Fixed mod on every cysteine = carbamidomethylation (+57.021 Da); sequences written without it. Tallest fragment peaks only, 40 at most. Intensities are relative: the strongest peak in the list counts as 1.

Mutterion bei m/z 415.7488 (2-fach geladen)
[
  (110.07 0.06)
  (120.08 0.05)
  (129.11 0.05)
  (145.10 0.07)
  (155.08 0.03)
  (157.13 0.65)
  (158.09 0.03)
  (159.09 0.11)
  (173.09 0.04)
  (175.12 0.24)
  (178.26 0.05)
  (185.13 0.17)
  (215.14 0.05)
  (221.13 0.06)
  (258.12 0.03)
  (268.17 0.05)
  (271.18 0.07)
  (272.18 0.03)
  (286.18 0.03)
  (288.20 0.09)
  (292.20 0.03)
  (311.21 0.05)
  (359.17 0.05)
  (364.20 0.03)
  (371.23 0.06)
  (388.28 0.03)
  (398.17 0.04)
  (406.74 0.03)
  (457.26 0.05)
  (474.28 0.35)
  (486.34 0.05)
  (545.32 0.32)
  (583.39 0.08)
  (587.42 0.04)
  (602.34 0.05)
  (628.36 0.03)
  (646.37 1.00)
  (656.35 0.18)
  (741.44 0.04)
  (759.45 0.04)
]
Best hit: ALTAWIR [high, 99%]
PTMs: none | Elemental formula: C39H63N11O9 | Bond coverage: 6 of 6 | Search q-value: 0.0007 | Source protein: Carbamoyl phosphate synthase small chain (carA, Q2K612) | Position in protein: 130-136
Identified fragments: TA-CO internal at 145.10, TA-H2O internal at 155.08, a2 at 157.13, y1-NH3 at 158.09, immonium W at 159.09, TA internal at 173.09, y1 at 175.12, b2 at 185.13, LT internal at 215.14, AW internal at 258.12, b3-H2O at 268.17, y2-NH3 at 271.18, b3 at 286.18, y2 at 288.20, TAW internal at 359.17, y6-H2O++ at 371.23, p-H2O++ at 406.74, y3-NH3 at 457.26, y3 at 474.28, y4 at 545.32, y5-H2O at 628.36, y5 at 646.37, y6-H2O at 741.44, y6 at 759.45

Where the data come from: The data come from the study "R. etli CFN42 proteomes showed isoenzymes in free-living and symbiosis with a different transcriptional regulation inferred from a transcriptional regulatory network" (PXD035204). Source organism: Rhizobium etli CFN 42. Conditions of this sample: strain: CFN42; material: bacteroids from root nodules; setting: symbiosis with Phaseolus vulgaris; time: 18 days post-inoculation. Enzyme used for proteolysis: trypsin. Instrument used: LTQ. Fragmentation used: HCD.